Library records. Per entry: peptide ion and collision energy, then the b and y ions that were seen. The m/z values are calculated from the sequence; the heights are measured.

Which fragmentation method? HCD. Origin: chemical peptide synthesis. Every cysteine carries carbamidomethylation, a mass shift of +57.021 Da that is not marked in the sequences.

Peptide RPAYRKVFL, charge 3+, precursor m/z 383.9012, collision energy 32
132.102: 402 "y1", 254.161: 68 "b2", 279.170: 144 "y2", 322.685: 206 "b5++"
325.198: 307 "b3", 386.732: 999 "b6++", 436.267: 400 "b7++", 488.262: 105 "b4"
497.298: 45 "y8++", 509.801: 250 "b8++", 644.363: 57 "b5", 662.435: 11 "y5"
825.498: 11 "y6", 896.535: 21 "y7", 993.588: 47 "y8"

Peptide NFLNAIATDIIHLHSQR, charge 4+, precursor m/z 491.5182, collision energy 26
175.119: 15 "y1", 262.119: 78 "b2", 303.178: 19 "y2", 320.680: 13 "y5++"
375.203: 87 "b3", 389.209: 127 "y6++", 390.210: 72 "y3", 407.223: 72 "y10+++"
430.902: 34 "y11+++", 445.751: 117 "y7++", 468.597: 16 "y12+++", 489.246: 49 "b4"
502.293: 173 "y8++", 527.268: 122 "y4", 559.807: 259 "y9++", 560.283: 485 "b5"
610.331: 473 "y10++", 640.353: 107 "y5", 645.849: 999 "y11++", 673.367: 34 "b6"
702.391: 130 "y12++", 737.910: 78 "y13++", 744.404: 13 "b7", 777.411: 147 "y6"
794.931: 51 "y14++", 890.495: 50 "y7"

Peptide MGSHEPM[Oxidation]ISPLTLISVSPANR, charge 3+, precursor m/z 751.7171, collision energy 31
175.119: 73 "y1", 229.130: 14 "y4++", 393.649: 45 "b7++", 413.160: 19 "b4"
450.191: 20 "b8++", 457.252: 297 "y4", 493.707: 102 "b9++", 542.203: 207 "b5"
544.284: 473 "y5", 598.776: 59 "b11++", 643.352: 380 "y6", 649.299: 195 "b12++"
705.841: 42 "b13++", 730.384: 999 "y7", 786.291: 80 "b7", 805.899: 13 "b15++"
843.468: 498 "y8", 899.375: 149 "b8", 956.552: 119 "y9", 986.407: 364 "b9"
1057.600: 133 "y10", 1170.684: 13 "y11", 1196.544: 54 "b11", 1267.737: 75 "y12"
1297.592: 46 "b12", 1410.676: 30 "b13"

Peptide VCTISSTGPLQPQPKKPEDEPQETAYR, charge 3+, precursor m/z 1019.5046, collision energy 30
175.119: 110 "y1", 260.106: 999 "b2", 361.154: 952 "b3", 409.219: 28 "y3"
474.238: 126 "b4", 510.267: 113 "y4", 561.270: 90 "b5", 639.310: 21 "y5"
667.797: 31 "y11++", 731.844: 195 "y12++", 844.418: 438 "y14++", 864.421: 413 "y7"
956.974: 753 "y16++", 993.464: 611 "y8", 1021.003: 182 "y17++", 1077.545: 30 "y18++"
1108.491: 124 "y9", 1126.071: 316 "y19++", 1144.567: 62 "b11", 1145.573: 61 "b21++"
1154.582: 581 "y20++", 1205.106: 371 "y21++", 1248.622: 414 "y22++", 1292.138: 757 "y23++"
1334.586: 748 "y11", 1348.680: 184 "y24++", 1399.204: 245 "y25++", 1462.681: 95 "y12"
1687.829: 97 "y14", 1912.940: 33 "y16"

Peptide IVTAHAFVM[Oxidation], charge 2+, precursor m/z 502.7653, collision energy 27
166.053: 530 "y1", 213.160: 315 "b2", 265.122: 177 "y2", 314.207: 17 "b3"
370.708: 11 "b7++", 396.689: 11 "y7++", 412.190: 29 "y3", 446.223: 18 "y8++"
483.227: 33 "y4", 522.303: 34 "b5", 593.341: 104 "b6", 620.286: 92 "y5"
691.323: 55 "y6", 740.409: 246 "b7", 792.371: 999 "y7", 839.477: 256 "b8"
891.439: 212 "y8"

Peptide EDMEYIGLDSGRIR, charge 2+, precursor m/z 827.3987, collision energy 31
175.119: 148 "y1", 245.077: 102 "b2", 288.203: 39 "y2", 376.117: 110 "b3"
408.738: 5 "y7++", 437.249: 66 "y8++", 493.791: 60 "y9++", 501.326: 11 "y4"
505.160: 152 "b4", 575.322: 250 "y10++", 588.358: 435 "y5", 639.844: 53 "y11++"
668.223: 125 "b5", 703.385: 61 "y6", 705.364: 999 "y12++", 762.877: 151 "y13++"
781.307: 36 "b6", 816.469: 24 "y7", 838.329: 21 "b7", 873.490: 182 "y8"
986.574: 77 "y9", 1066.440: 21 "b9", 1149.637: 44 "y10", 1278.680: 5 "y11"
1366.594: 31 "b12", 1479.678: 17 "b13"

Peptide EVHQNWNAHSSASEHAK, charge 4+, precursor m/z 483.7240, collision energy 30
147.113: 118 "y1", 178.108: 165 "y3++", 218.150: 204 "y2", 286.145: 156 "y5++"
318.486: 130 "y9+++", 342.165: 90 "y10+++", 355.209: 248 "y3", 365.180: 78 "y7++"
366.177: 169 "b3", 408.696: 169 "y8++", 477.225: 576 "y9++", 480.220: 162 "y13+++"
484.251: 999 "y4", 494.236: 98 "b4", 512.744: 256 "y10++", 568.593: 339 "y15+++"
569.765: 552 "y11++", 571.283: 388 "y5", 595.928: 116 "b16+++", 602.268: 110 "b10++"
608.279: 218 "b5", 642.321: 194 "y6", 662.805: 203 "y12++", 729.353: 212 "y7"
816.385: 306 "y8"

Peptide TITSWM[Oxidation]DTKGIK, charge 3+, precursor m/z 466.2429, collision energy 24
147.113: 320 "y1", 215.139: 168 "b2", 260.197: 45 "y2", 317.218: 24 "y3"
497.755: 138 "y8++", 541.271: 120 "y9++", 591.795: 999 "y10++", 648.337: 20 "y11++"
661.388: 25 "y6", 808.423: 47 "y7", 994.503: 22 "y8"

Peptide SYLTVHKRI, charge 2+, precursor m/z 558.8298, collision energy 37
251.103: 554 "b2", 277.182: 124 "y4++", 288.203: 101 "y2", 326.716: 62 "y5++"
364.187: 72 "b3", 377.240: 187 "y6++", 416.298: 203 "y3", 433.782: 104 "y7++"
465.234: 54 "b4", 553.357: 550 "y4", 652.425: 386 "y5", 753.473: 999 "y6"
866.557: 536 "y7"

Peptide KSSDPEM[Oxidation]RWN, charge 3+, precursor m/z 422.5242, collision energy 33
133.061: 562 "y1", 216.134: 68 "b2", 303.166: 73 "b3", 319.140: 30 "y2"
418.193: 999 "b4", 424.690: 73 "y6++", 474.216: 59 "b8++", 475.241: 209 "y3"
515.246: 135 "b5", 622.277: 334 "y4", 644.289: 72 "b6", 751.319: 46 "y5"

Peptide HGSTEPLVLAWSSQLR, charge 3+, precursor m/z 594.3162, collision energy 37
175.119: 558 "y1", 195.088: 83 "b2", 288.203: 94 "y2", 305.135: 179 "b6++"
411.211: 138 "b8++", 416.262: 81 "y3", 503.294: 312 "y4", 512.210: 811 "b5"
590.326: 842 "y5", 609.263: 105 "b6", 722.347: 879 "b7", 776.405: 999 "y6"
821.415: 652 "b8", 847.442: 593 "y7", 934.499: 92 "b9", 960.526: 415 "y8"
1059.595: 80 "y9"

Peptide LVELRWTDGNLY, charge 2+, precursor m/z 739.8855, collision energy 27
182.081: 185 "y1", 213.160: 309 "b2", 295.165: 216 "y2", 342.202: 130 "b3"
399.237: 19 "b6++", 409.208: 7 "y3", 455.286: 19 "b4", 466.230: 7 "y4"
507.274: 17 "b8++", 535.785: 39 "b9++", 581.257: 11 "y5", 592.807: 373 "b10++"
611.388: 170 "b5", 649.349: 350 "b11++", 682.304: 12 "y6", 797.467: 67 "b6"
868.384: 26 "y7", 898.515: 180 "b7", 1013.541: 188 "b8", 1024.485: 87 "y8"
1070.563: 138 "b9", 1137.569: 98 "y9", 1184.606: 999 "b10", 1266.611: 256 "y10"
1297.690: 162 "b11", 1365.680: 22 "y11"